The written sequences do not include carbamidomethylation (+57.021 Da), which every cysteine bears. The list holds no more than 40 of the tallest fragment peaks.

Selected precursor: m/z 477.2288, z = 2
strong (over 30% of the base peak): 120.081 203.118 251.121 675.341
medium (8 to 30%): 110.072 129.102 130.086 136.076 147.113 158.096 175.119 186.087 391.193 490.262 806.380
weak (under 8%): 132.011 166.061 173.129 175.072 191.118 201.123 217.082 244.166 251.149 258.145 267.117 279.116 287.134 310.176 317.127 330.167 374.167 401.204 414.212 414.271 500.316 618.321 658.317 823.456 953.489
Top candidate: FMGQVSER [confident]
Modifications: none
Elemental formula: C40H64N12O13S
Calculated monoisotopic mass: 952.4437 Da
Precursor mass error: -0.6 ppm
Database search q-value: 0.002
Residues whose order the peaks leave open: S6-E7
Peak assignments:
175.12,y1
391.19,y3
490.26,y4
618.32,y5
675.34,y6
806.38,y7
279.12,b2
287.13,y2-NH3
374.17,y3-NH3
658.32,y6-NH3
251.12,a2
186.09,GQ internal
217.08,SE internal
317.13,MGQ internal
120.08,imm F

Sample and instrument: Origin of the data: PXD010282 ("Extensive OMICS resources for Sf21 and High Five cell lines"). Species in the dataset: Spodoptera frugiperda and Trichoplusia ni. The sample: strain: Sf21; material: cells; extract: tryptic peptides, high pH reversed-phase prefractionated; method: MaxQuant Andromeda peak list, HCD FTMS. Proteins were proteolysed with trypsin. Where isotope peaks gave a fragment's charge, it was converted to its singly charged m/z.